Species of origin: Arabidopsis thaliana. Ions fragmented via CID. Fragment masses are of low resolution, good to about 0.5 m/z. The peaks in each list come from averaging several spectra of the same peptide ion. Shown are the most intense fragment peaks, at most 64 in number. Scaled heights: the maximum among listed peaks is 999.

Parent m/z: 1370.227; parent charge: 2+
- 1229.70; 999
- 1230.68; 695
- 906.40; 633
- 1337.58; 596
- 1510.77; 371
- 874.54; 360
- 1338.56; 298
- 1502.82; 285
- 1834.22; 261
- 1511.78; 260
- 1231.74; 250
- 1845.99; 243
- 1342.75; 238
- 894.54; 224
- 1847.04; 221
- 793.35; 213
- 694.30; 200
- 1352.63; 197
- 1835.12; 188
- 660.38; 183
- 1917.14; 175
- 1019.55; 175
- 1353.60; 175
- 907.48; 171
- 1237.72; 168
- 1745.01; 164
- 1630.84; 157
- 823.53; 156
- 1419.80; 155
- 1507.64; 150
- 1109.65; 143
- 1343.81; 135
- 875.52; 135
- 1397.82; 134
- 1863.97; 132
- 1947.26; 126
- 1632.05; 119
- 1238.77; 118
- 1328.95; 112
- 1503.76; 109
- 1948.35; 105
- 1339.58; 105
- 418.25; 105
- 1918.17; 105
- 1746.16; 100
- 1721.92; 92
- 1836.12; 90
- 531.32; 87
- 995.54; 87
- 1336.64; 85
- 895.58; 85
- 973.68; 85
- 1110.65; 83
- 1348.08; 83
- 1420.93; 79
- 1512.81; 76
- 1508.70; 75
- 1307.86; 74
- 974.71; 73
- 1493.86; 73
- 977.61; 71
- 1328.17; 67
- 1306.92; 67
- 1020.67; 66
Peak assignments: {"b1": 418.25, "b2": 531.32, "b3": 660.38, "y7": 694.30, "y8": 793.35, "b4": 823.53, "b5": 894.54, "b5 isotope": 895.58, "y9": 906.40, "y9 isotope": 907.48, "b6-H2O": 977.61, "b6": 995.54, "y10": 1019.55, "y10 isotope": 1020.67, "b7": 1109.65, "b7 isotope": 1110.65, "y12": 1229.70, "y12 isotope": 1230.68, "b8": 1237.72, "b8 isotope": 1238.77, "y13": 1342.75, "y13 isotope": 1343.81, "b9": 1397.82, "b10-NH3": 1493.86, "y14": 1502.82, "y14 isotope": 1503.76, "b10": 1510.77, "b10 isotope": 1511.78, "y15": 1630.84, "y16": 1745.01, "y16 isotope": 1746.16, "y17": 1845.99, "y17 isotope": 1847.04}
Possible peptides:
- (itraq8)-LIEYATNQC(cam)LPLILVC(cam)SSGGAR - 0.99
Calculated mass: 2738.4402 Da; Share of listed intensity explained: 60%; Backbone bonds with an ion: 14 of 21; Protein: Acetyl-coenzyme A carboxylase carboxyl transferase subunit beta, chloroplastic (accD, P56765); Species: Arabidopsis thaliana; Residues whose order the peaks leave open: P11-L12, C16-R22